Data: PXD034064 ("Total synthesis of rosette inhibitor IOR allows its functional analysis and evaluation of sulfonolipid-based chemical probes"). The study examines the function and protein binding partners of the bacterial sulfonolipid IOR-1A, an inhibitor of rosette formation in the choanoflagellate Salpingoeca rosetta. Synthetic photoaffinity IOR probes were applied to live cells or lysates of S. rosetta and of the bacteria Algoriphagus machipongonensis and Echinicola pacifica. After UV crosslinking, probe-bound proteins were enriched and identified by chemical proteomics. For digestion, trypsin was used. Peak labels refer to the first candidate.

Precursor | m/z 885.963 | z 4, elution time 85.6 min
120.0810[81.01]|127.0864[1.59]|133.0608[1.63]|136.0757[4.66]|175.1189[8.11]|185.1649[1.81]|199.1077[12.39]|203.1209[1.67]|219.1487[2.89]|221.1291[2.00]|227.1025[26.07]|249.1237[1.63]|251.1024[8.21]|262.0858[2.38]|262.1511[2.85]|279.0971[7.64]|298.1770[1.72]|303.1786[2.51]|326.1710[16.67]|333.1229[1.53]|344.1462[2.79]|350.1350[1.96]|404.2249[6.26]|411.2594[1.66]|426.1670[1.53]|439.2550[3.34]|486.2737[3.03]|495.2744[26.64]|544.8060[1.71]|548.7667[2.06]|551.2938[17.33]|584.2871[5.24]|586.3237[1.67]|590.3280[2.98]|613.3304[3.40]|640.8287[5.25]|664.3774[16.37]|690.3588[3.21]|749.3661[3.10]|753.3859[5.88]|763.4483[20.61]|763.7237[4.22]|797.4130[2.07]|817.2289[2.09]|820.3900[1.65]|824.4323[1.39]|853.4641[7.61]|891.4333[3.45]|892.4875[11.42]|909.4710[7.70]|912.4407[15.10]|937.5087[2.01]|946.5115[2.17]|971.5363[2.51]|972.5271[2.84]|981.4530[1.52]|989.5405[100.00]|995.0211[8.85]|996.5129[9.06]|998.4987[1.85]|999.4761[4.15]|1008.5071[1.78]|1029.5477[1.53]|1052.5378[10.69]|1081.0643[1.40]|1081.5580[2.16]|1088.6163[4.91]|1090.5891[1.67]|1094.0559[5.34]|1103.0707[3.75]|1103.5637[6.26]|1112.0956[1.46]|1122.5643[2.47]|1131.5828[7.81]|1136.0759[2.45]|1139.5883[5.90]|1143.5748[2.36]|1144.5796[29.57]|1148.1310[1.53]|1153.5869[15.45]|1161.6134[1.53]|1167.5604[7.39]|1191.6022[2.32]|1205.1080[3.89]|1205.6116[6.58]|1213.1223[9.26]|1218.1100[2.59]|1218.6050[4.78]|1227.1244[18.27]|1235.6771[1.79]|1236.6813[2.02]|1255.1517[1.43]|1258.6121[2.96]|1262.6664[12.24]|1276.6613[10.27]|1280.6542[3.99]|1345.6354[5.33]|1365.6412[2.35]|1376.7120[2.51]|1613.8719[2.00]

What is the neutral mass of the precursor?
3539.823 Da, from (m/z − 1.00728) × 4.

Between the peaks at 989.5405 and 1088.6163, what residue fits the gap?
Delta = 99.0758; match: valine (V) (residue mass 99.0684).

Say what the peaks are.
y1 175.1189
y2 303.1786
y3 404.2249
y4 551.2938
y5 664.3774
y6 763.4483
y7 892.4875
y8 989.5405
y8²⁺ 495.2744
y9 1088.6163
y9²⁺ 544.8060
y10 1235.6771
y17²⁺ 996.5129
y19²⁺ 1081.5580
b3 344.1462
b5 613.3304
b7 797.4130
b8 912.4407
b9 999.4761
b10²⁺ 548.7667
b11 1167.5604
b11²⁺ 584.2871
b12 1280.6542
b12²⁺ 640.8287
b13²⁺ 690.3588
b16²⁺ 853.4641
b18²⁺ 937.5087
b19²⁺ 995.0211
b20²⁺ 1052.5378
b21²⁺ 1103.0707
b22²⁺ 1153.5869
b23²⁺ 1227.1244
b24²⁺ 1276.6613
y8-H2O 971.5363
y8-H2O²⁺ 486.2737
b9-H2O 981.4530
b21-H2O²⁺ 1094.0559
b22-H2O²⁺ 1144.5796
b23-H2O²⁺ 1218.1100
b23-NH3²⁺ 1218.6050
internal PE-CO 199.1077
internal TF-CO 221.1291
internal PE 227.1025
internal TF 249.1237
internal VPE 326.1710
internal PEVL 439.2550
internal PEVLF 586.3237
immonium F 120.0810
b21²⁺+i 1103.5637
y10+i 1236.6813

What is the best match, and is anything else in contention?
DDILRPSDSPALVAVRPADDTTFVPEVLFTQR (0.99)